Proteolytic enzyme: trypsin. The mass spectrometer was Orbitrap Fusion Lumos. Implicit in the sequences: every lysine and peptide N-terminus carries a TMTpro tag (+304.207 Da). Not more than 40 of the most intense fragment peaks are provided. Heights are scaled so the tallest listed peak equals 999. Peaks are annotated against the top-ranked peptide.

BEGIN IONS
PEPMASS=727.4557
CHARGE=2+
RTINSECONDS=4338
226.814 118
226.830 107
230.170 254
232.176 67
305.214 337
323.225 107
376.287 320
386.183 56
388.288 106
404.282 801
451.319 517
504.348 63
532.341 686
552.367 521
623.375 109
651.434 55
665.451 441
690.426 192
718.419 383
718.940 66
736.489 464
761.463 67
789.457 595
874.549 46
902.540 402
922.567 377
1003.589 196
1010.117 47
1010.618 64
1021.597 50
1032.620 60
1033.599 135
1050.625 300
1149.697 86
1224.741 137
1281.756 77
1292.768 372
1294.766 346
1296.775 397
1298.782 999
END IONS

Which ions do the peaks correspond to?
ion	m/z
y1	451.319
y2	552.367
y3	665.451
y4	736.489
y5	922.567
y6	1050.625
b1	404.282
b2	532.341
b3	718.419
b4	789.457
b5	902.540
b6	1003.589
y6-H2O	1032.620
y6-NH3	1033.599
a1	376.287
a2	504.348
a3	690.426
a4	761.463
a5	874.549
precursor-NH3++	718.940
internal-QWA	386.183
whole tag	305.214

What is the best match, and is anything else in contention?
VQWALTK
Confidence: 0.99